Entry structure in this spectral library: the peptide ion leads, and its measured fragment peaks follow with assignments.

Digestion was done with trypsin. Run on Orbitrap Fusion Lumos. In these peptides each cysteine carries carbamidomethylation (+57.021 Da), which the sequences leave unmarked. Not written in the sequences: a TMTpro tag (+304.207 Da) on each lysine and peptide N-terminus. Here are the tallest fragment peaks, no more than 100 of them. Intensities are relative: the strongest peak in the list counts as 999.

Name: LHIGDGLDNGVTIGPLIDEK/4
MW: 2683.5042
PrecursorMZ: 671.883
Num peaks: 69
155.081 84 int. GP
183.149 116 int. PL-CO
187.144 30
201.123 21 int. VT
211.144 86 int. PL
226.825 123
229.118 20 int. LD
230.170 33
233.180 20
240.170 47
268.165 89 int. IGP
272.159 24 int. TIG
278.183 48 b2++
305.214 41 cleaved tag
324.227 17 int. PLI
334.724 23 b3++
341.090 17
351.201 12
353.255 52
363.234 21 b4++
381.248 29 int. IGPL
388.288 28
390.304 17 a1+
418.298 121 b1+
420.749 51 b5++
449.258 153 b6++
451.319 385 y1+
491.803 124
499.604 83
499.938 96
505.800 102 b7++
509.808 83 y6++
555.357 200 b2+
562.352 60 y2-H2O+
563.313 285 b8++
580.361 317 y2+
620.335 235 b9++
648.845 999 b10++
668.440 110 b3+
684.382 170
695.388 703 y3+
698.380 373 b11++
726.894 66
730.895 50
731.387 138
739.898 622 b12-H2O++
748.903 238 b12++
808.472 235 y4+
824.951 24 b14-H2O++
825.447 32 b14-NH3++
833.955 127 b14++
840.487 67 b5+
865.446 25
921.556 44 y5+
931.956 17
976.469 13
993.491 16
1010.593 37 b7+
1018.610 59 y6+
1075.631 53 y7+
1096.493 10
1125.620 33 b8+
1156.079 12
1239.661 18 b9+
1296.689 26 b10+
1297.686 27 b10+ isotope
1395.748 17 b11+
1479.789 12
1837.781 10
Estimated probability: 0.99